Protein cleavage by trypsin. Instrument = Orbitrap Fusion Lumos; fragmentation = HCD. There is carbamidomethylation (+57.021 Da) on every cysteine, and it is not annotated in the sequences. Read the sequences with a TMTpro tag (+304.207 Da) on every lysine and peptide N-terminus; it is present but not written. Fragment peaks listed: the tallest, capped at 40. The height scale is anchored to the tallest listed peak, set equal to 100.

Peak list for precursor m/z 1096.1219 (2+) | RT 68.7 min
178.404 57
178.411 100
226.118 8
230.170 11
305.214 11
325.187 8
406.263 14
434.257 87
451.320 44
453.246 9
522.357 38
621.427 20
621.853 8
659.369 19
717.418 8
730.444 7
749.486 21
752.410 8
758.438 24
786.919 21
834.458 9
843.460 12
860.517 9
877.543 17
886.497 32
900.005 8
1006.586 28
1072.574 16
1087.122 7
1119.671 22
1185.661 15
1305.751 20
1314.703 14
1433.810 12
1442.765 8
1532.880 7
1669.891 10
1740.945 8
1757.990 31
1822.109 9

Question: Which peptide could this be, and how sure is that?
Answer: EPQVQWLEQQVAK
How sure: 99%

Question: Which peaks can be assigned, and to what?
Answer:
internal PQ 226.118
cleaved tag 305.214
internal PQV 325.187
a1 406.263
b1 434.257
y1 451.320
internal PQVQ 453.246
y2 522.357
y3 621.427
b3 659.369
a4 730.444
y4 749.486
internal PQVQWL 752.410
b4 758.438
y5-NH3 860.517
y5 877.543
b5 886.497
y6 1006.586
b6 1072.574
p-H2O 2+ 1087.122
y7 1119.671
b7 1185.661
y8 1305.751
b8 1314.703
y9 1433.810
b9 1442.765
y10 1532.880
b11 1669.891
y12 1757.990

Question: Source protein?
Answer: Furin (FURIN, P09958), residues 90 to 102.